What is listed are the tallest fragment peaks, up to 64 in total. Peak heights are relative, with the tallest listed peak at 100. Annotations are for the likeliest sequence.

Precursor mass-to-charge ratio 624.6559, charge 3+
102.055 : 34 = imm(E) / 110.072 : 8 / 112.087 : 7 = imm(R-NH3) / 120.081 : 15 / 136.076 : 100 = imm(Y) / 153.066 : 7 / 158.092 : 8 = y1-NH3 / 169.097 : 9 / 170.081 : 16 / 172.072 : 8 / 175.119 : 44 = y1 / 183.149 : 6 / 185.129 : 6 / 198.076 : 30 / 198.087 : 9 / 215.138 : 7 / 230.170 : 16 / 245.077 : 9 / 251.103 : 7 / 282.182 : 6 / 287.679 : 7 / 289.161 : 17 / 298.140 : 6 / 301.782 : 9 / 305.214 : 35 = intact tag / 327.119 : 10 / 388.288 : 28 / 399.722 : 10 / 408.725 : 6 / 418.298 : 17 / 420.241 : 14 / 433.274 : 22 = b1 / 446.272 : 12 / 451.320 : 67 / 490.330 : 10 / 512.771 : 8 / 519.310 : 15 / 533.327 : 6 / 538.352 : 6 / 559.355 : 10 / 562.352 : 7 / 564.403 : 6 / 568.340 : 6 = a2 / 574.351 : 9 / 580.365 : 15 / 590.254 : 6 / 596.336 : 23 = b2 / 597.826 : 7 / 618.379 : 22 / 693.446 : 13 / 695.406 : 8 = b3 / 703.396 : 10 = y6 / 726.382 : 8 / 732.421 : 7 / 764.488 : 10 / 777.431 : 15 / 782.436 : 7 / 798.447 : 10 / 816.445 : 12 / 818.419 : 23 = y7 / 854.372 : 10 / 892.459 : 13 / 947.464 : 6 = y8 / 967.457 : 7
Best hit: [TMTpro]-QYVTEEDVNMAIR, 0.95
Elemental formula: C74[13C]7H131N19[15N]2O27S
Share of listed intensity explained: 35%
Backbone bonds with an ion: 7 of 12
Precursor neutral mass: 1870.946 Da
Order not fixed by the main ion series: T4-E5, V8-I12

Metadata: This sample is of Arabidopsis thaliana origin. Sample details: material: seedlings; medium: MS solid medium. The protease used was trypsin. Instrument and fragmentation method: Q Exactive HF, HCD.